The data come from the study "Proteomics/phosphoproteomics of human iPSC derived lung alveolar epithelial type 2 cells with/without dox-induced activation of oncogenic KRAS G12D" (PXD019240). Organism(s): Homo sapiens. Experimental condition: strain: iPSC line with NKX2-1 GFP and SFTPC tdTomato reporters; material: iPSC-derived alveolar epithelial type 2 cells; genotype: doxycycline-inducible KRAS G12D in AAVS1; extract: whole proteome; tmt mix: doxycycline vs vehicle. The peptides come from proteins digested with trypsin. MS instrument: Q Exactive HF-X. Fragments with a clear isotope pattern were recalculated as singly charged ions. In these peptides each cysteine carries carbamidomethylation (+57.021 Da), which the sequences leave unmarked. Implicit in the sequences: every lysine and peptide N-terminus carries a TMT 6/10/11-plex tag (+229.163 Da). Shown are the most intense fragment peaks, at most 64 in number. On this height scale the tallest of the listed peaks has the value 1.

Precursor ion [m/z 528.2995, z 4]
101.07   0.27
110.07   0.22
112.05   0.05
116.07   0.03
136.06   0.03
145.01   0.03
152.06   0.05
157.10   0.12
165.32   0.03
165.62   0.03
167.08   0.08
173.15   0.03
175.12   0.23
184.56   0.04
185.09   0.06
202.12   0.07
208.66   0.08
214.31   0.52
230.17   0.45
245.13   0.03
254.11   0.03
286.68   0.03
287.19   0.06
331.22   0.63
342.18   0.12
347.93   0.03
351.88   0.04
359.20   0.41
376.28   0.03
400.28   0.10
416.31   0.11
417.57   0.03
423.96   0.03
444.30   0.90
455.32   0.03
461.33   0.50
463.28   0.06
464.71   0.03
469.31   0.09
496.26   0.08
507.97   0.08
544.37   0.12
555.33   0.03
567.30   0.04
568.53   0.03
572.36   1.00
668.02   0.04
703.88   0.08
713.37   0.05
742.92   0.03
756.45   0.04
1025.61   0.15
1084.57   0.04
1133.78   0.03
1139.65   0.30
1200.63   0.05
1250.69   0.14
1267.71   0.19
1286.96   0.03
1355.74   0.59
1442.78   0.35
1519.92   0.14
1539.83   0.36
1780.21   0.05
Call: TLQPSSQNTKAHPSR
How sure: confident
Molecular formula: C84[13C]8H154N26[15N]2O28
Error: -0.4 ppm
Explained intensity: 59%
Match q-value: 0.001
Protein match: Chromatin assembly factor 1 subunit B (CHAF1B, Q13112)
Residues: 468-482
Order taken from the database: P4-S5, T9-K10, P13-S14
Fragment assignments:
101.07   0.27 [imm Q]
110.07   0.22 [imm H]
112.05   0.05 [?]
116.07   0.03 [?]
136.06   0.03 [?]
145.01   0.03 [?]
152.06   0.05 [?]
157.10   0.12 [int(PS-CO)]
165.32   0.03 [?]
165.62   0.03 [?]
167.08   0.08 [int(PS-H2O)]
173.15   0.03 [?]
175.12   0.23 [y1]
184.56   0.04 [?]
185.09   0.06 [int(PS)]
202.12   0.07 [?]
208.66   0.08 [?]
214.31   0.52 [?]
230.17   0.45 [whole tag]
245.13   0.03 [y2-NH3]
254.11   0.03 [?]
286.68   0.03 [?]
287.19   0.06 [?]
331.22   0.63 [b1]
342.18   0.12 [y3-NH3]
347.93   0.03 [?]
351.88   0.04 [?]
359.20   0.41 [y3]
376.28   0.03 [?]
400.28   0.10 [?]
416.31   0.11 [a2]
417.57   0.03 [?]
423.96   0.03 [?]
444.30   0.90 [b2]
455.32   0.03 [?]
461.33   0.50 [?]
463.28   0.06 [?]
464.71   0.03 [?]
469.31   0.09 [?]
496.26   0.08 [y4]
507.97   0.08 [?]
544.37   0.12 [a3]
555.33   0.03 [b3-NH3]
567.30   0.04 [y5]
568.53   0.03 [?]
572.36   1.00 [b3]
668.02   0.04 [?]
703.88   0.08 [?]
713.37   0.05 [?]
742.92   0.03 [?]
756.45   0.04 [b5]
1025.61   0.15 [y7]
1084.57   0.04 [?]
1133.78   0.03 [?]
1139.65   0.30 [y8]
1200.63   0.05 [?]
1250.69   0.14 [y9-NH3]
1267.71   0.19 [y9]
1286.96   0.03 [?]
1355.74   0.59 [?]
1442.78   0.35 [?]
1519.92   0.14 [?]
1539.83   0.36 [?]
1780.21   0.05 [?]